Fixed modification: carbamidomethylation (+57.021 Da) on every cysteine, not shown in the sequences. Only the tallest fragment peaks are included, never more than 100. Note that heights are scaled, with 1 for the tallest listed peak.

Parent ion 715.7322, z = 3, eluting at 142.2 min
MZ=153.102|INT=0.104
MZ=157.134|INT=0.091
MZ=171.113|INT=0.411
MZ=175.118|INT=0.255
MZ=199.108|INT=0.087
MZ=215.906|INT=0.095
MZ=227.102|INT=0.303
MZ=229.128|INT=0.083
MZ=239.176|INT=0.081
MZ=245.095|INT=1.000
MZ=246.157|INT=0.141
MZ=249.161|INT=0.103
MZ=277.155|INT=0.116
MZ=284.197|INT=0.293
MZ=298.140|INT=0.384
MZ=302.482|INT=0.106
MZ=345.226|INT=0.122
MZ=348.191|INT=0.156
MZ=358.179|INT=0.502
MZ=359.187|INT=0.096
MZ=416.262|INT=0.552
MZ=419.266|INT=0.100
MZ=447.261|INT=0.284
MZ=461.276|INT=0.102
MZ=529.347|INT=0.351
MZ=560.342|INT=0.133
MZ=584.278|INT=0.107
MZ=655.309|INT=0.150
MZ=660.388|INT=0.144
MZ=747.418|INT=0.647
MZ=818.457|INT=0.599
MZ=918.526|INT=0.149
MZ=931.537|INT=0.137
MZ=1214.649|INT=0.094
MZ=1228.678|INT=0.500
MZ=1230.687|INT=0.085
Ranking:
- VAIYLPM[+15.9949]IPEAIASMLAVAR - 0.75
- VALYLPM[+15.9949]IPEAIASMLAVAR - 0.25
Matched peaks, assuming the first:
ion	m/z
b(2)-H2O	153.102
b(2)	171.113
y(1)	175.118
int. PE-CO	199.108
int. PE	227.102
y(2)-NH3	229.128
int. PM[+15.9949]	245.095
y(2)	246.157
int. IY-CO	249.161
int. IY	277.155
b(3)	284.197
int. PEA	298.140
y(3)	345.226
int. AIY	348.191
int. LPM[+15.9949]	358.179
y(4)	416.262
a(4)	419.266
b(4)	447.261
int. AIYL	461.276
y(5)	529.347
b(5)	560.342
int. PM[+15.9949]IPE	584.278
int. PM[+15.9949]IPEA	655.309
y(6)	660.388
y(7)	747.418
y(8)	818.457
y(9)	931.537
b(11)	1214.649
y(12)	1228.678

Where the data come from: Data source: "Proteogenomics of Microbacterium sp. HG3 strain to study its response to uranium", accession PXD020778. Organism: Microbacterium sp. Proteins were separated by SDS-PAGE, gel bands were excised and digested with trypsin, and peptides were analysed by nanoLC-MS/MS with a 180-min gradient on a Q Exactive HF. enzyme=trypsin. Instrument for these spectra: Q Exactive HF.